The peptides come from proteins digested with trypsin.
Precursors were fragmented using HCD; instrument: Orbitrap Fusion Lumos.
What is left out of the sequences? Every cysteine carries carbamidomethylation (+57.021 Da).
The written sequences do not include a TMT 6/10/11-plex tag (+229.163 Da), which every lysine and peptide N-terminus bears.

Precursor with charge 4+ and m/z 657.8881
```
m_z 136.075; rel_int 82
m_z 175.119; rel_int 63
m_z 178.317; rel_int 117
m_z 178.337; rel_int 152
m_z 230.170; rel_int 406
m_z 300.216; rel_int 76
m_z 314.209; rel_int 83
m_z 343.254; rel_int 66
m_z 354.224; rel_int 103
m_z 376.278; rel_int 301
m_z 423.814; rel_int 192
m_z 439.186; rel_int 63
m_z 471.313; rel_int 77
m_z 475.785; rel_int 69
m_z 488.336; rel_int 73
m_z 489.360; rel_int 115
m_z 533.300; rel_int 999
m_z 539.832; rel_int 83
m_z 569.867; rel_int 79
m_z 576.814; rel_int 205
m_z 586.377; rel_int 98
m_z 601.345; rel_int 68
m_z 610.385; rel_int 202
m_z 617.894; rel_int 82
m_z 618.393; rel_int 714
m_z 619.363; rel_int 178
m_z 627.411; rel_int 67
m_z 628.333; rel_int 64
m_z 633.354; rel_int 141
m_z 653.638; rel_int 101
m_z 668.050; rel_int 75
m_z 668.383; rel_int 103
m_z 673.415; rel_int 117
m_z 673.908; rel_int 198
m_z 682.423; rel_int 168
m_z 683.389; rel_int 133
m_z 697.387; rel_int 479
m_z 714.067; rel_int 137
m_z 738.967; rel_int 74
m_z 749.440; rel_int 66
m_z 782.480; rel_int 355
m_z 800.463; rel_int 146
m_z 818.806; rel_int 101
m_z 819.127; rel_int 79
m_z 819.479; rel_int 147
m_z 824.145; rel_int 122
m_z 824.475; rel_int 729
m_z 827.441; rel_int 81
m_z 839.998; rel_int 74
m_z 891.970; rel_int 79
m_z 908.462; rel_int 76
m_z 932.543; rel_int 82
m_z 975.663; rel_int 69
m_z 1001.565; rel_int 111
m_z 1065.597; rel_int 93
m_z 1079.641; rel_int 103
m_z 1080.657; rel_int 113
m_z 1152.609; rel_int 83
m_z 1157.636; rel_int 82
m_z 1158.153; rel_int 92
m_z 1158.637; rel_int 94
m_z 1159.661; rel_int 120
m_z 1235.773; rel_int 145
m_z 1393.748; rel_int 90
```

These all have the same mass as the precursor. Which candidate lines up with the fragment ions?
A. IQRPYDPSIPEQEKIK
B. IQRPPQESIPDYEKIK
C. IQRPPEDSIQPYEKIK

C
Matched ions (b and y): 14 for A, 15 for B and 29 for C.

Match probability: 99%
Peak labels: 136.075 [imm Y], 230.170 [whole tag], 314.209 [b3(2+)], 343.254 [b1], 354.224 [b4-NH3(2+)], 376.278 [y1], 423.814 [y3(2+)], 439.186 [int(PPED)], 471.313 [b2], 475.785 [b6(2+)], 488.336 [y4(2+)], 489.360 [y2], 533.300 [b7(2+)], 569.867 [y5(2+)], 576.814 [b8(2+)], 610.385 [b3-NH3], 618.393 [y6(2+)], 627.411 [b3], 633.354 [b9(2+)], 653.638 [prec-NH3(4+)], 668.050 [y13(3+)], 668.383 [y13(3+) 13C], 673.415 [y7-H2O(2+)], 673.908 [y7-NH3(2+)], 682.423 [y7(2+)], 697.387 [b10(2+)], 714.067 [b14(3+)], 738.967 [y8(2+)], 782.480 [y9(2+)], 827.441 [b12(2+)], 839.998 [y10(2+)], 891.970 [b13(2+)], 932.543 [b6-H2O], 975.663 [y4], 1001.565 [y13(2+)], 1065.597 [b7], 1152.609 [b8], 1235.773 [y6], 1393.748 [b10]